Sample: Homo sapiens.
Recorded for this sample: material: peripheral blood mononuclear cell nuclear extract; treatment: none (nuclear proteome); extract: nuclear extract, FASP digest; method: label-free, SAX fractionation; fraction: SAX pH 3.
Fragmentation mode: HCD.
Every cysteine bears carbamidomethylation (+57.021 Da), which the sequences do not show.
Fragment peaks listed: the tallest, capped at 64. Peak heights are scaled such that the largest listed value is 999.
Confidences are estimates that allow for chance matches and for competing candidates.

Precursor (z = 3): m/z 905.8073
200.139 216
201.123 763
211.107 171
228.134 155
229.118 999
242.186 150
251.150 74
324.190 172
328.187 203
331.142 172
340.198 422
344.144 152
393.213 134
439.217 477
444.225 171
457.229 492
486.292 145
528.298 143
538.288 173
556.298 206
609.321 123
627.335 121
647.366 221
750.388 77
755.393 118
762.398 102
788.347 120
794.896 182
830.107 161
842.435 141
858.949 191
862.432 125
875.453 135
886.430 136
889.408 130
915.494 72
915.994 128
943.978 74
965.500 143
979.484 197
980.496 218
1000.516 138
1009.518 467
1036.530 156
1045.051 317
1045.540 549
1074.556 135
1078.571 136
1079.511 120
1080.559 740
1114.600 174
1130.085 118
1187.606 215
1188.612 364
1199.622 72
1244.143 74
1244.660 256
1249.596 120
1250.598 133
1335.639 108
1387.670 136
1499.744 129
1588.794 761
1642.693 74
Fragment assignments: 340.198 is y3+; 647.366 is y6+; 324.190 is y6++; 762.398 is y7+; 1335.639 is y12+; 1588.794 is y15+; 794.896 is y15++; 858.949 is y16++; 915.494 is y17++; 1009.518 is y19++; 1045.051 is y20++; 1080.559 is y21++; 1130.085 is y22++; 1187.606 is y23++; 1244.143 is y24++; 229.118 is b2+; 457.229 is b4+; 556.298 is b5+; 627.335 is b6+; 755.393 is b8+; 886.430 is b9+; 1188.612 is b23++; 1000.516 is y19-H2O++; 1036.530 is y20-NH3++; 211.107 is b2-H2O+; 439.217 is b4-H2O+; 538.288 is b5-H2O+; 609.321 is b6-H2O+; 201.123 is a2+; 528.298 is a5+; 242.186 is int IK; 251.150 is int HL; 328.187 is int VLD; 331.142 is int AAGM; 915.994 is y17++ M+1
Candidates, best first:
  EVLDVAAGMIKPGVTTEEIDHAVHLA | secure
Modified residues: none | Chemical formula: C119H195N31O39S | Precursor mass error: +1.9 ppm | Bonds covered: 14 of 25 | Protein match: Methionine aminopeptidase 1 (METAP1, P53582) | Position in protein: 148-173 | Protein's organism: Homo sapiens | Precursor neutral mass: 2714.400 Da | Stretches of unproven order: E1-V2, P12-V14, T15-I19, H21-V23, H24-A26